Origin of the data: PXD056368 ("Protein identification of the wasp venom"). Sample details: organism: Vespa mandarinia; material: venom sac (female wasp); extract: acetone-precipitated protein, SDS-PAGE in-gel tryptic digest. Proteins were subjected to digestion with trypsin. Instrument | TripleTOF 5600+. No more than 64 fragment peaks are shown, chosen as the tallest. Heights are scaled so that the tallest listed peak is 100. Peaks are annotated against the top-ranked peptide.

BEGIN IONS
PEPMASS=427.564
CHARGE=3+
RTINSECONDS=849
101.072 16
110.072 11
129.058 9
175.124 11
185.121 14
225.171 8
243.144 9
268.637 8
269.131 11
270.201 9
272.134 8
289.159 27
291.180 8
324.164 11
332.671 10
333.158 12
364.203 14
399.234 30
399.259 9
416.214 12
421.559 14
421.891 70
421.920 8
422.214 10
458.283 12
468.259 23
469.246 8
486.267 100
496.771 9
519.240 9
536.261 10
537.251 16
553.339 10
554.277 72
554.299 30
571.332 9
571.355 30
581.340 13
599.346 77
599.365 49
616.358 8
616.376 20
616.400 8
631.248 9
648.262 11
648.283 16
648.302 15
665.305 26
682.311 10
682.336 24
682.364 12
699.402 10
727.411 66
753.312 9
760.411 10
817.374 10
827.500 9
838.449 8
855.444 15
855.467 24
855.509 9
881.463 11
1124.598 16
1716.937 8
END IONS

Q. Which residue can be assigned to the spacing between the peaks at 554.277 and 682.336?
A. The residue matching the gap of 128.059 is glutamine (Q), residue mass 128.059.

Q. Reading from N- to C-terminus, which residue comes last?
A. Arginine [R].

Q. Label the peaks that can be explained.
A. 289.16 is y2 | 554.28 is y4 | 682.34 is y5 | 1124.60 is y9 | 399.23 is b3 | 486.27 is b4 | 599.35 is b5 | 727.41 is b6 | 364.20 is b6^2 | 855.47 is b7 | 496.77 is b8^2 | 272.13 is y2-17 | 537.25 is y4-17 | 269.13 is y4-17^2 | 665.31 is y5-17 | 333.16 is y5-17^2 | 468.26 is b4-18 | 469.25 is b4-17 | 581.34 is b5-18 | 291.18 is b5-18^2 | 838.45 is b7-17 | 571.36 is a5 | 421.56 is p-18^3 | 421.89 is p-17^3 | 101.07 is imm(Q) | 110.07 is imm(H)

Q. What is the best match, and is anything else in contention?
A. RIESLQQHNR - 0.99

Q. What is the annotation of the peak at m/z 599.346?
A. The signal at m/z 599.346 is annotated b5: the first 5 residues (RIESL), charge 1+.